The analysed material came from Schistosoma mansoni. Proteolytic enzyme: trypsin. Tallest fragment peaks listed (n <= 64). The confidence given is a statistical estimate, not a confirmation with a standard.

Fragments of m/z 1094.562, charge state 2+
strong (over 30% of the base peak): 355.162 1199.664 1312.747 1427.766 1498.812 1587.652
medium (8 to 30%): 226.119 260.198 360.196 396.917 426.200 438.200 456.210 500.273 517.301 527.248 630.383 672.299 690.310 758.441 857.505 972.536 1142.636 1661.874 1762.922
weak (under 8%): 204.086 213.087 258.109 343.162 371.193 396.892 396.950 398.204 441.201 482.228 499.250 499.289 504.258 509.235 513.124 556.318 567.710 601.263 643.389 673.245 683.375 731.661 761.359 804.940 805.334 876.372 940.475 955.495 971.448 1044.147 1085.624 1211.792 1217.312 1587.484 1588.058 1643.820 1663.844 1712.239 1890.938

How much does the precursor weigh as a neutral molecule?
With 1.00728 as the proton mass, (m/z − 1.00728) × 2 = 2187.109 Da.

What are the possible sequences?
APQETYADIGGLDVQIQEIK
Conf.: 0.99

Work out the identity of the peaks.
y2 +IK (260.198), y4 +QE (517.301), y5 +I (630.383), y6 +Q (758.441), y7 +V (857.505), y8 +D (972.536), y9 +L (1085.624), y10 +G (1142.636), y11 +G (1199.664), y12 +I (1312.747), y13 +D (1427.766), y14 +A (1498.812), y15 +Y (1661.874), y16 +T (1762.922), b4 (426.200), b5 +T (527.248), b6 +Y (690.310), b8 +AD (876.372), y4-H2O (499.289), y4-NH3 (500.273), b5-H2O (509.235), b6-H2O (672.299), b9-H2O (971.448), a4 (398.204), a5 (499.250), int(PQ) (226.119), int(QE) (258.109), int(DVQ) (343.162), int(PQE) (355.162), int(IQE) (371.193), int(PQET) (456.210)